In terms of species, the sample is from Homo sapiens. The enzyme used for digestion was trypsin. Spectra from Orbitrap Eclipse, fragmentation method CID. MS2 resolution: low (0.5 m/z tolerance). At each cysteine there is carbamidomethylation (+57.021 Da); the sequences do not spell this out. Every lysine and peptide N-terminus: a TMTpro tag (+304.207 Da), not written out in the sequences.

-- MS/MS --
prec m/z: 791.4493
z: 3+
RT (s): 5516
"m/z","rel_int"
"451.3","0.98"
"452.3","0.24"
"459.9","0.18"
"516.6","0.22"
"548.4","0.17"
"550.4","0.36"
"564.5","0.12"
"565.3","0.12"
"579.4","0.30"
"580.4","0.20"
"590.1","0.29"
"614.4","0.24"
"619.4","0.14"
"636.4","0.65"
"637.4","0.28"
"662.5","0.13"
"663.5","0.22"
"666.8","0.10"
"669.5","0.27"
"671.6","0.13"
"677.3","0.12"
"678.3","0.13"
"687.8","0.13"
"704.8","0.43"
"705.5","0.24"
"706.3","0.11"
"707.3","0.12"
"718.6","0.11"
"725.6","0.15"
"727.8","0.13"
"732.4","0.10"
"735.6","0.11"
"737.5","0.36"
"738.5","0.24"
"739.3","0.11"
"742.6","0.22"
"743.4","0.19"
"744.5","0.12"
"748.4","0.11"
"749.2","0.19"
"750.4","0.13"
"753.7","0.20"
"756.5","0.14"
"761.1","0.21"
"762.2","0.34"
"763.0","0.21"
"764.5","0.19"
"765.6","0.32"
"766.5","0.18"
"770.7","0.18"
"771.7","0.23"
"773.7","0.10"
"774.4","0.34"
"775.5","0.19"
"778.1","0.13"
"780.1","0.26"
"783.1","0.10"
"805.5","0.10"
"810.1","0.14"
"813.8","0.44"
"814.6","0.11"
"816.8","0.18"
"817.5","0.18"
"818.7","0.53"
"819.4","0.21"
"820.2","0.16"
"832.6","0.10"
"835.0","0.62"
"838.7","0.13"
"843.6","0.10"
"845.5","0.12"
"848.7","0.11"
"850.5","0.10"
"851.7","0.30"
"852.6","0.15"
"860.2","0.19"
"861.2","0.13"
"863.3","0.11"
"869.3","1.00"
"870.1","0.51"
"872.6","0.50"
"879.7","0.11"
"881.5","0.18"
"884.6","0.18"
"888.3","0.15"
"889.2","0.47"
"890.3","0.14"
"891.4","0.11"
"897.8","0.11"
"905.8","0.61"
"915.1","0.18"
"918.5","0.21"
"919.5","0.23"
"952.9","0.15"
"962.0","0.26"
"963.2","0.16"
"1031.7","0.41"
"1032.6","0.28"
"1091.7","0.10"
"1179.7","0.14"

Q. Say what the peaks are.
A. y1 at 451.3, y2 at 579.4, y3 at 636.4, y4 at 737.5, y5 at 850.5, y9++ at 671.6, b5 at 805.5, b6 at 918.5, b7 at 1031.7, b10++ at 704.8, b11++ at 762.2, b12++ at 818.7, b13++ at 869.3, y5-H2O at 832.6, y1 isotope at 452.3, y3 isotope at 637.4, b7 isotope at 1032.6

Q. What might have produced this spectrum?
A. SNALDIIFQTDLTGQK - firm

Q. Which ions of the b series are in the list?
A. b5, b6, b7, b10, b11, b12 and b13.